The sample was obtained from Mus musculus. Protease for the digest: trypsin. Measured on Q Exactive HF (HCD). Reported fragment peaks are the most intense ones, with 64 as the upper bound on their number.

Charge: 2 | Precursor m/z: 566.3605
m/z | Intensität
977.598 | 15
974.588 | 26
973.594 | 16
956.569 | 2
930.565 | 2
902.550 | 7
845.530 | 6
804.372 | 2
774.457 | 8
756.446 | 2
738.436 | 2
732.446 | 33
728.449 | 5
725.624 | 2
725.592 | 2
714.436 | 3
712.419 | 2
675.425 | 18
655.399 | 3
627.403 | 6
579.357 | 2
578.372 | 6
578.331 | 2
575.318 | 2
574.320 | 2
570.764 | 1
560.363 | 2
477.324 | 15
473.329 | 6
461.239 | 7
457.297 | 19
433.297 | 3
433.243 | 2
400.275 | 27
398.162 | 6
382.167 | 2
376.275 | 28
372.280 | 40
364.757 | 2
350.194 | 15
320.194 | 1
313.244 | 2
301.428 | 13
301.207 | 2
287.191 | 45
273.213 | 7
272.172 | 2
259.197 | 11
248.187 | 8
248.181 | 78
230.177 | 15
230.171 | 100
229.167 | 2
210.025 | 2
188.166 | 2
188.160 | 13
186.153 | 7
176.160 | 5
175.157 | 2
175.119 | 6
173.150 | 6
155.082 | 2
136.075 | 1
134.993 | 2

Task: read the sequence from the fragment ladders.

The precursor ion at m/z 566.3605 carries charge 2+, so its neutral mass is 1130.706 Da.

y ladder from the C-terminus, baseline water + proton = 19.018:
y1 376.275: +357.257 = K(+229.16)
y2 477.324: +101.049 = T
y3 578.372: +101.048 = T
y4 675.425: +97.053 = P
y5 732.446: +57.021 = G
y6 845.530: +113.084 = L/I
Gap from the last y ion to MH+: 286.18 = G with the terminal +229.16

Stepping through the b ions from the N-terminus, beginning from a proton (1.007):
b1 287.191: +286.184 = G with the terminal +229.16
b2 400.275: +113.084 = L/I
b3 457.297: +57.022 = G
b5 655.399: +198.102 = a gap that could be P + T
b6 756.446: +101.047 = T
From the last b ion to the whole peptide (MH+, less water): 357.26 = K(+229.16)

Sequence matched: (tmt)-GIGPTTK(tmt) (theoretical mass 1130.707 Da). The ladders do not distinguish L from I.

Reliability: confident, 99%
Ion assignments: tag ion = 230.171, a1 = 259.197, b1 = 287.191, a2 = 372.280, y1 = 376.275, b2 = 400.275, b3 = 457.297, y2 = 477.324, y3-18 = 560.363, y3 = 578.372, a5 = 627.403, b5 = 655.399, y4 = 675.425, y5-18 = 714.436, a6 = 728.449, y5 = 732.446, b6-18 = 738.436, b6 = 756.446, y6 = 845.530